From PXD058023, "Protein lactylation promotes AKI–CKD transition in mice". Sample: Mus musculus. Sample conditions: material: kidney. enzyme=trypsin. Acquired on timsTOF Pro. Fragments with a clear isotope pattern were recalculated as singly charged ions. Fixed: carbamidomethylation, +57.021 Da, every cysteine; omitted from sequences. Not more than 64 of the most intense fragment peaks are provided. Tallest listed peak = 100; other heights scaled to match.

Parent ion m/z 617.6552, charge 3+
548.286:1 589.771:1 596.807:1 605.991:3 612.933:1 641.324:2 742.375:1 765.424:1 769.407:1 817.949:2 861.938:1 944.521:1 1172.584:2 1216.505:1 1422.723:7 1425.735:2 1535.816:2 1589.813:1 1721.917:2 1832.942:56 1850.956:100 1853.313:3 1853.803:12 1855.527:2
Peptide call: ESVIHISK[hydroxyisobutyryl]ETLHEDK (confidence 40%) or something else (confidence 60%)
Peak annotations: 548.286 -> b5-H2O; 596.807 -> b10-H2O 2+; 641.324 -> y5; 742.375 -> y6; 817.949 -> y13 2+; 1172.584 -> y9; 1422.723 -> y11; 1535.816 -> y12; 1589.813 -> b13; 1721.917 -> y14; 1850.956 -> precursor